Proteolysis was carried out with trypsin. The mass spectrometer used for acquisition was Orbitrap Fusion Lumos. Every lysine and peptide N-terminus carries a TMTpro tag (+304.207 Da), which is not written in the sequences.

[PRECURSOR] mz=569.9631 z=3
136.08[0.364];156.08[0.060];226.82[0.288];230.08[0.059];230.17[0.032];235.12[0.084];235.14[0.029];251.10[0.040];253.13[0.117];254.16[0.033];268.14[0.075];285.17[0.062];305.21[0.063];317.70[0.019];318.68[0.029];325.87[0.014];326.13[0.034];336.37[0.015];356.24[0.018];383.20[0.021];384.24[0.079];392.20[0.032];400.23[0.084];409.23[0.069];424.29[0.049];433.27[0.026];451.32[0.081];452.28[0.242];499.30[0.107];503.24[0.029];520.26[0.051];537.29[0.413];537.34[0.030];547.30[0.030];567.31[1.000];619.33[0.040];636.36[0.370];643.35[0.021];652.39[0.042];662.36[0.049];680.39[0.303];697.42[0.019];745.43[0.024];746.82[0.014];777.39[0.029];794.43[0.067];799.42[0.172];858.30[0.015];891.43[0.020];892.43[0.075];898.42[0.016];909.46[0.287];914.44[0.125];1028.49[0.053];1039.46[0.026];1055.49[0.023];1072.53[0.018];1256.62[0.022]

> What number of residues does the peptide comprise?
Residues: 11.

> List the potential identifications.
FDLNDYVQRPH, confident, 99%

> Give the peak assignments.
imm Y = 136.08; y1 = 156.08; int(ND) = 230.08; y2-H2O = 235.12; y2 = 253.13; int(RP) = 254.16; int(QR) = 285.17; tag ion = 305.21; y5++ = 318.68; int(VQR) = 384.24; y3-NH3 = 392.20; y3 = 409.23; a1 = 424.29; b1 = 452.28; y4-NH3 = 520.26; y4 = 537.29; int(YVQR) = 547.30; b2 = 567.31; y5-NH3 = 619.33; y5 = 636.36; a3 = 652.39; b3 = 680.39; b4 = 794.43; y6 = 799.42; b5-NH3 = 892.43; b5 = 909.46; y7 = 914.44; y8 = 1028.49; b6-NH3 = 1055.49; b6 = 1072.53

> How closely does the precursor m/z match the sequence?
The m/z calculates to 569.9640, so the error is -1.5 ppm.

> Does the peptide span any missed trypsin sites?
None.

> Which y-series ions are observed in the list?
y1, y2, y3, y4, y5, y6, y7 and y8.